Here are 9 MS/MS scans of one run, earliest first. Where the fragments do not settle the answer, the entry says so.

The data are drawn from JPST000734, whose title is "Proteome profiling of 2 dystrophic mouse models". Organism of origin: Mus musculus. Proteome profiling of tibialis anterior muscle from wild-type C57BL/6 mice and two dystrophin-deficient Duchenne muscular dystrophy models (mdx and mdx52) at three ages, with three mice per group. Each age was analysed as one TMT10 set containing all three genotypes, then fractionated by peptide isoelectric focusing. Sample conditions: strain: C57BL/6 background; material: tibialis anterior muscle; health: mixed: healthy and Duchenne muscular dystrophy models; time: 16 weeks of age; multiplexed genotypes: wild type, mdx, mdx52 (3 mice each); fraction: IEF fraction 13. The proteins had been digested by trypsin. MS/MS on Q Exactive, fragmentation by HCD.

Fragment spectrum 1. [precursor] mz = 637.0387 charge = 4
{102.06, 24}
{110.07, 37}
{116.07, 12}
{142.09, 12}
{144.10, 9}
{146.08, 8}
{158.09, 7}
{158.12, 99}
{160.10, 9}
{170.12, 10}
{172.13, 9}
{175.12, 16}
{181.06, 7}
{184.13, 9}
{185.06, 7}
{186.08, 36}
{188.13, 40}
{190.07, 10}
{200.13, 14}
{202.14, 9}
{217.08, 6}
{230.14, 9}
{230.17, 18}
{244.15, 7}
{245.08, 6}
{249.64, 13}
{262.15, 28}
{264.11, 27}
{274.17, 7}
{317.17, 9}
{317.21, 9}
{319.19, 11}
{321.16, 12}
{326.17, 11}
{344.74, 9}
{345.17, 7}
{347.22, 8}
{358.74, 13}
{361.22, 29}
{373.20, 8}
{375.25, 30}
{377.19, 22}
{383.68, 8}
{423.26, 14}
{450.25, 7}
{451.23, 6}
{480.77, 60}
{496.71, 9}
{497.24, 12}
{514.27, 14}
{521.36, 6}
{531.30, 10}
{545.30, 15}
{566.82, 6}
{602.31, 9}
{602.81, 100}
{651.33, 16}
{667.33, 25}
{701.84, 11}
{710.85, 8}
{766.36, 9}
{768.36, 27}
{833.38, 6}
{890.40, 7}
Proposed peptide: [+229.1629]-K[+229.1629]EEDEDESDEDDHH[+15.9949]VSR
Match confidence: more likely than not
Peak identities: 602.81 b6^2; 480.77 b4^2; 110.07 H immonium; 361.22 y3; 262.15 y2; 768.36 b9^2; 667.33 b7^2; 102.06 E immonium; 230.17 whole tag; 175.12 y1; 651.33 y5; 545.30 b5^2; 514.27 y4; 423.26 b3^2; 358.74 b2^2; 497.24 y4-NH3; 701.84 b8-H2O^2; 326.17 y5^2; 766.36 y6; 496.71 y8-H2O^2; 710.85 b8^2; 383.68 y6^2; 890.40 b11^2; 158.09 y1-NH3; 217.08 int. ES; 245.08 int. ED

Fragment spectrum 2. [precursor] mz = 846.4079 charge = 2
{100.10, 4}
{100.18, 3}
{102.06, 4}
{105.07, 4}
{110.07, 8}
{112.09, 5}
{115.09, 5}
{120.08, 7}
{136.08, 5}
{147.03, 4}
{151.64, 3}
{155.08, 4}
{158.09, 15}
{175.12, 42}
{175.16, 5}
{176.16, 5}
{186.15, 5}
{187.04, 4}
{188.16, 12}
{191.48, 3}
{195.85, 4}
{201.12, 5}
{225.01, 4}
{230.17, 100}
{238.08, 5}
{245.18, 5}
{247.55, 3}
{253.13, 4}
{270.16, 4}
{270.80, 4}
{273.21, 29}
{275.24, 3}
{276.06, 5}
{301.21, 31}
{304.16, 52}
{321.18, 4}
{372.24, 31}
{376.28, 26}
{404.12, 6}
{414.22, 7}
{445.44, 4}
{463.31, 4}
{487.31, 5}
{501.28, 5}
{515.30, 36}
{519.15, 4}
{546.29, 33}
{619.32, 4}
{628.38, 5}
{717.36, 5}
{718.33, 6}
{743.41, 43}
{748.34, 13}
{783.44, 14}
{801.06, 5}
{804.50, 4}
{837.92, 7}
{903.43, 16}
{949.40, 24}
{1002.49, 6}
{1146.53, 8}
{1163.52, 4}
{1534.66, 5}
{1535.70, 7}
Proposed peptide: [+229.1629]-AAE[+14.0157]IDC[+57.0215]QDIEER
Match confidence: highly likely
Peak identities: 230.17 whole tag; 304.16 y2; 743.41 b5; 175.12 y1; 515.30 b3; 546.29 y4; 372.24 b2; 301.21 b1; 273.21 a1; 949.40 y7; 158.09 y1-NH3; 1146.53 b8; 404.12 int. DC[+57.0215]Q; 628.38 b4; 487.31 a3; 112.09 R-NH3 immonium; 276.06 int. DC[+57.0215]; 519.15 int. DC[+57.0215]QD; 102.06 E immonium

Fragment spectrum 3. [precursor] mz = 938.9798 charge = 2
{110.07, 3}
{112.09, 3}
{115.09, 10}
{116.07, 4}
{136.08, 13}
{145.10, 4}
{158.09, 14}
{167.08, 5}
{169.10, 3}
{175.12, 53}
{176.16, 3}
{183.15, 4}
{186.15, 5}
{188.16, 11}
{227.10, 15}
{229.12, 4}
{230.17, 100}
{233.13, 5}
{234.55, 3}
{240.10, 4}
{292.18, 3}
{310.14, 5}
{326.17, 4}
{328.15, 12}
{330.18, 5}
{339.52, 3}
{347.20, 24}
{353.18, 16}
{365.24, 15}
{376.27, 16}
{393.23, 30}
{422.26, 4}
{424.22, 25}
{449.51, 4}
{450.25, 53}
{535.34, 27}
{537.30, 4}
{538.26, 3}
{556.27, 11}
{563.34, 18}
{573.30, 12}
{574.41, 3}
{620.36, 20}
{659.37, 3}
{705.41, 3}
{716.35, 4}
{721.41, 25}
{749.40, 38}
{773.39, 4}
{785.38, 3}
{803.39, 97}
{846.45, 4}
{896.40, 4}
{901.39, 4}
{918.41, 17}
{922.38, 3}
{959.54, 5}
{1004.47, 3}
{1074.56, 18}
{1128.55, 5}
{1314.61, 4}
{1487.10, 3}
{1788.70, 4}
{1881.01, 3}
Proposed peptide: [+229.1629]-YGIGEPLDSE[+14.0157]PETAR
Match confidence: highly likely
Peak identities: 230.17 whole tag; 803.39 y7; 450.25 b2; 175.12 y1; 749.40 b5; 393.23 b1; 535.34 a3; 721.41 a5; 347.20 y3; 620.36 b4; 563.34 b3; 1074.56 b8; 918.41 y8; 365.24 a1; 227.10 int. EP; 158.09 y1-NH3; 136.08 Y immonium; 573.30 y5; 328.15 int. SE[+14.0157]P; 556.27 y5-NH3; 310.14 int. SE[+14.0157]P-H2O; 1128.55 y10; 959.54 b7; 330.18 y3-NH3; 846.45 b6; 422.26 a2; 326.17 int. PLD; 229.12 int. LD; 1314.61 y12; 901.39 y8-NH3; 112.09 R-NH3 immonium; 785.38 y7-H2O

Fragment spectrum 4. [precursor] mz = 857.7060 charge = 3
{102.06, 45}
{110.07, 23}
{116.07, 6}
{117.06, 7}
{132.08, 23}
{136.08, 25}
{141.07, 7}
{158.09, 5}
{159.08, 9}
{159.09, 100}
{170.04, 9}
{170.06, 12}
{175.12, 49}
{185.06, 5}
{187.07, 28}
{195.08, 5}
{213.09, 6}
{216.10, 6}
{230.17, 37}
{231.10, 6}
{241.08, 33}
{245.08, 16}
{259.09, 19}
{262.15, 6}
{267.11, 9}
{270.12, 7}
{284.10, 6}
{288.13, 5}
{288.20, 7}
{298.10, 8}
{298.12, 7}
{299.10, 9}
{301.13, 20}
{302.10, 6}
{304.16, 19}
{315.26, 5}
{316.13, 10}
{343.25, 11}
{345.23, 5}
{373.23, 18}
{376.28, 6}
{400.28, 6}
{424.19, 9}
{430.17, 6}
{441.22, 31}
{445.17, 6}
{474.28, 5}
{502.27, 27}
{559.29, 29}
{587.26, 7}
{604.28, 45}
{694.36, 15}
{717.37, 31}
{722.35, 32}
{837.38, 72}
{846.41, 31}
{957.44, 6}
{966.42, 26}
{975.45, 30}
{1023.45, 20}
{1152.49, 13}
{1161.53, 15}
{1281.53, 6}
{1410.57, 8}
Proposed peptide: [+229.1629]-E[+14.0157]EGYDEGEEEWEEIYHER
Match confidence: highly likely
Peak identities: 159.09 W immonium; 837.38 b5; 175.12 y1; 102.06 E immonium; 604.28 y4; 230.17 whole tag; 241.08 int. EE-H2O; 722.35 b4; 441.22 y3; 717.37 y5; 846.41 y6; 975.45 y7; 559.29 b3; 187.07 int. EG; 502.27 b2; 966.42 b6; 136.08 Y immonium; 110.07 H immonium; 1023.45 b7; 301.13 int. YH; 259.09 int. EE; 304.16 y2; 373.23 b1; 245.08 int. DE; 1161.53 y8; 694.36 a4; 1152.49 b8; 316.13 int. EW; 159.08 int. EG-CO; 424.19 y3-NH3; 267.11 int. HE; 1410.57 b10; 298.12 int. EW-H2O; 587.26 y4-NH3; 231.10 int. EE-CO; 430.17 int. YHE; 445.17 int. EEW; 957.44 y7-H2O; 302.10 int. DEG; 1281.53 b9; 158.09 y1-NH3; 474.28 a2; 288.13 int. EW-CO; 345.23 a1

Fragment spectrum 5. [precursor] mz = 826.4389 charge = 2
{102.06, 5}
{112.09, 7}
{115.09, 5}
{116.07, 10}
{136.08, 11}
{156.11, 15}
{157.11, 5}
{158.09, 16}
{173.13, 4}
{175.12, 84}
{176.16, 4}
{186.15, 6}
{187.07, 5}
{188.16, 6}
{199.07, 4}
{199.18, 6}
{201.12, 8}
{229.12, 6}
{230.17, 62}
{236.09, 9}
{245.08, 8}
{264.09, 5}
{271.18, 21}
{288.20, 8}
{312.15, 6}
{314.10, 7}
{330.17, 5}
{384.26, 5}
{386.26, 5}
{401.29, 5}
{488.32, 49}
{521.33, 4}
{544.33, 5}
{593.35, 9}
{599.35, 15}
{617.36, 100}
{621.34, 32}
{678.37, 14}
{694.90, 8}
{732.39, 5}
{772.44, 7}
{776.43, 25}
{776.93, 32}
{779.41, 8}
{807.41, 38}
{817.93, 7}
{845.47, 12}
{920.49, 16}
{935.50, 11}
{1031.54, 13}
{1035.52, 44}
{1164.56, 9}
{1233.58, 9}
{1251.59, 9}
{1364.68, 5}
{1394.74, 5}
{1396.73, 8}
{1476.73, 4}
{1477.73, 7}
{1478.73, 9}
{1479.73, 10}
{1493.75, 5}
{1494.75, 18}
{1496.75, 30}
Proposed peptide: [+229.1629]-YK[+100.0160]GELDESLLR
Match confidence: highly likely
Peak identities: 617.36 y5; 175.12 y1; 230.17 whole tag; 488.32 y4; 1035.52 b6; 807.41 b4; 621.34 b2; 271.18 y2-NH3; 158.09 y1-NH3; 920.49 b5; 599.35 y5-H2O; 678.37 b3; 1031.54 y9; 845.47 y7; 136.08 Y immonium; 593.35 a2; 1164.56 b7; 1233.58 b8-H2O; 1251.59 b8; 779.41 a4; 245.08 int. DE; 288.20 y2; 201.12 int. SL; 112.09 R-NH3 immonium; 312.15 int. ESL-H2O; 229.12 int. LD; 401.29 y3; 1364.68 b9; 187.07 int. GE; 732.39 y6; 384.26 y3-NH3; 330.17 int. ESL; 157.11 y1-H2O; 102.06 E immonium; 173.13 int. SL-CO

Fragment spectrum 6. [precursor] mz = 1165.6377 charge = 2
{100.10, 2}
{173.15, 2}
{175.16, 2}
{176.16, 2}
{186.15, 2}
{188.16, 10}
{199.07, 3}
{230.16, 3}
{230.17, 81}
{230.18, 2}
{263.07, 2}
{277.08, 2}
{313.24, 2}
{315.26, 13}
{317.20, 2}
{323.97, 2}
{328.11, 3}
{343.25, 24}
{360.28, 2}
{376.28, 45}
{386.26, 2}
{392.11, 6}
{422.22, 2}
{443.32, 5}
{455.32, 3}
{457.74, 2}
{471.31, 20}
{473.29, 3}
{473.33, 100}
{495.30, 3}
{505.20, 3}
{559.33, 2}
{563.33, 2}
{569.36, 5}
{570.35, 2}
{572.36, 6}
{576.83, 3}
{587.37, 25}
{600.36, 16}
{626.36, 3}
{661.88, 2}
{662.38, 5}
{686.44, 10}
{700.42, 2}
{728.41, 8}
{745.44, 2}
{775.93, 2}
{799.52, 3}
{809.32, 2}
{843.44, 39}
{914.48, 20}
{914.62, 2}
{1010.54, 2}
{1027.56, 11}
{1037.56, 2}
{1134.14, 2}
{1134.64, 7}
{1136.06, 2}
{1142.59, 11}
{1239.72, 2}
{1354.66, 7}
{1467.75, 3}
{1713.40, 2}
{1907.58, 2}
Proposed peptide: [+229.1629]-LQEQN[+0.9840]AIDM[+15.9949]EIIVNPK[+229.1629]
Match confidence: almost certain
Peak identities: 473.33 y2; 230.17 whole tag; 376.28 y1; 843.44 b5; 587.37 y3; 343.25 b1; 914.48 b6; 471.31 b2; 600.36 b3; 315.26 a1; 1142.59 b8; 1027.56 b7; 686.44 y4; 728.41 b4; 1354.66 b10-CH4SO; 572.36 a3; 392.11 int. DM[+15.9949]E; 443.32 a2; 569.36 y3-H2O; 799.52 y5; 505.20 int. IDM[+15.9949]E; 455.32 y2-H2O; 1467.75 b11-CH4SO; 700.42 a4; 570.35 y3-NH3; 263.07 int. DM[+15.9949]; 1239.72 y9-CH4SO; 1010.54 b7-NH3; 277.08 int. M[+15.9949]E

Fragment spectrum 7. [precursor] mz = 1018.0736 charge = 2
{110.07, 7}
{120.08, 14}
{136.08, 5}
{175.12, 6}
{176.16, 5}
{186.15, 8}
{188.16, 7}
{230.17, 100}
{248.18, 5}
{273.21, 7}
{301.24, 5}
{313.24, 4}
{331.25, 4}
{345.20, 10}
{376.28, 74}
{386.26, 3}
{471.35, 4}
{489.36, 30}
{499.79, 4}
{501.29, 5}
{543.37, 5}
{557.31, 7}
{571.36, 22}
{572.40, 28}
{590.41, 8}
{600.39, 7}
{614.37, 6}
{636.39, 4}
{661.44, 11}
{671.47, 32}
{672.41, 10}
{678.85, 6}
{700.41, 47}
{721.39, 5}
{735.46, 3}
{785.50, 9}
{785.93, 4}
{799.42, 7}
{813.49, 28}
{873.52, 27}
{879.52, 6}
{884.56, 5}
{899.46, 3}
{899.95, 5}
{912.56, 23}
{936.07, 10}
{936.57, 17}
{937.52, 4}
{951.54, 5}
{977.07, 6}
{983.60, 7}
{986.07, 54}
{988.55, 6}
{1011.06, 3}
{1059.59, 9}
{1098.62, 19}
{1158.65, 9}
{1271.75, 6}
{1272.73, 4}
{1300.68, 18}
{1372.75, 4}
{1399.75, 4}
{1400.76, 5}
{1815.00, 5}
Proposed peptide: [+229.1629]-LK[+100.0160]EIVADSDVM[+15.9949]LK[+229.1629]
Match confidence: highly likely
Peak identities: 230.17 whole tag; 376.28 y1; 986.07 precursor-CH4SO^2; 700.41 b3; 671.47 y4-CH4SO; 489.36 y2; 813.49 b4; 572.40 y3-CH4SO; 873.52 y6-CH4SO; 912.56 b5; 571.36 b2; 1098.62 b7; 1300.68 b9; 672.41 a3; 1059.59 y8-CH4SO; 785.50 a4; 1158.65 y9-CH4SO; 983.60 b6; 988.55 y7-CH4SO; 1271.75 y10-CH4SO; 543.37 a2; 884.56 a5; 636.39 y3; 1399.75 b10; 937.52 y6; 471.35 y2-H2O; 735.46 y4

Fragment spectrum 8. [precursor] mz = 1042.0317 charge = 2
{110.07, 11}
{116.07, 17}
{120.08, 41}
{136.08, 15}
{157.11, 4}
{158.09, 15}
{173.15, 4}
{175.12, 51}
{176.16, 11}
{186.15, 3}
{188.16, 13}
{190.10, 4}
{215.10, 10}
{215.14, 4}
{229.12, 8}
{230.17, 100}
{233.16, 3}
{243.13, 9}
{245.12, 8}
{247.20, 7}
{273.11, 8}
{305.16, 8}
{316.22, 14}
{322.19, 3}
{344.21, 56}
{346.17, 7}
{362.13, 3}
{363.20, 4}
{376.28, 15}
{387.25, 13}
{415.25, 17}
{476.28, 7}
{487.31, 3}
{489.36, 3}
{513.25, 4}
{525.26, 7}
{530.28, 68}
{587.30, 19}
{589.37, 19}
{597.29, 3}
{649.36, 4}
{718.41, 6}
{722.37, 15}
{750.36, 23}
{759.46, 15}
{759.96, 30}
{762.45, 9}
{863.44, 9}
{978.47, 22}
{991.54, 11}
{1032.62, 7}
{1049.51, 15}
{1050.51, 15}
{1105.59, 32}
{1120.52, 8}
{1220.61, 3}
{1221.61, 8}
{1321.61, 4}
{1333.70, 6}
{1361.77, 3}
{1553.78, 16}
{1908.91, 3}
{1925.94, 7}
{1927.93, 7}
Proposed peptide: [+229.1629]-NADGYIDAE[+14.0157]ELAE[+14.0157]IFR
Match confidence: about even
Other possibilities: [+229.1629]-NADGYIDAEE[+14.0157]LAE[+14.0157]IFR - about even
The doubt is over which residue is modified.
Peak identities (best match): 230.17 whole tag; 530.28 b3; 344.21 b1; 175.12 y1; 120.08 F immonium; 1105.59 y9; 750.36 b5; 978.47 b7; 587.30 b4; 415.25 b2; 1553.78 y13; 1050.51 b8 isotope; 158.09 y1-NH3; 136.08 Y immonium; 722.37 a5; 1049.51 b8; 316.22 a1; 387.25 a2; 215.10 int. AE[+14.0157]; 762.45 y6; 243.13 int. EL; 863.44 b6; 229.12 int. ID; 273.11 int. E[+14.0157]E; 305.16 y2-NH3; 1333.70 y11; 215.14 int. EL-CO; 157.11 y1-H2O; 1321.61 b10; 513.25 b3-NH3; 649.36 y5; 1220.61 y10; 322.19 y2

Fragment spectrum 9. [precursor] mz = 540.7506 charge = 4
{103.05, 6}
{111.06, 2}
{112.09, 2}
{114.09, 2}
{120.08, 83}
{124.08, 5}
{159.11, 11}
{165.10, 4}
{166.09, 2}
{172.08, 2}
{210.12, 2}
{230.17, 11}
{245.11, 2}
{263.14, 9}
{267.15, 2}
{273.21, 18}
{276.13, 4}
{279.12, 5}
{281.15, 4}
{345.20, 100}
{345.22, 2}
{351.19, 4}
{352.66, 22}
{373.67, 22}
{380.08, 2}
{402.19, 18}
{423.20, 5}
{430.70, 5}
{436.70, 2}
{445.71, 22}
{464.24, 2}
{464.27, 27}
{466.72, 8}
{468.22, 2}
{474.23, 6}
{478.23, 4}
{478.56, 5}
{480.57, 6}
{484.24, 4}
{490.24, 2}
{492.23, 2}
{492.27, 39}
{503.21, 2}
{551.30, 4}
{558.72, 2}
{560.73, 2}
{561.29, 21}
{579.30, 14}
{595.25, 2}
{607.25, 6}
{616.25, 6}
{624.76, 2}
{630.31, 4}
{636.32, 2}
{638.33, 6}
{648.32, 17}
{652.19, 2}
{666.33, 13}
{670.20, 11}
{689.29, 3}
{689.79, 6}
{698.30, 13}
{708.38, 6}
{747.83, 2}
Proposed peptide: [+229.1629]-DFSSVFQYLREEEPF and a calcium ion in place of two protons (+37.947 Da), position not fixed by the fragments
Match confidence: highly likely
Peak identities: 345.20 b1; 120.08 F immonium; 492.27 b2; 464.27 a2; 561.29 b3-H2O; 648.32 b4-H2O; 579.30 b3; 698.30 y10^2; 666.33 b4; 230.17 whole tag; 670.20 y5-H2O; 263.14 y2; 638.33 a4; 616.25 y9-NH3^2; 276.13 int. FQ; 551.30 a3; 689.29 y10-H2O^2; 747.83 y11^2; 560.73 y8^2; 166.09 y1; 624.76 y9^2; 112.09 R-NH3 immonium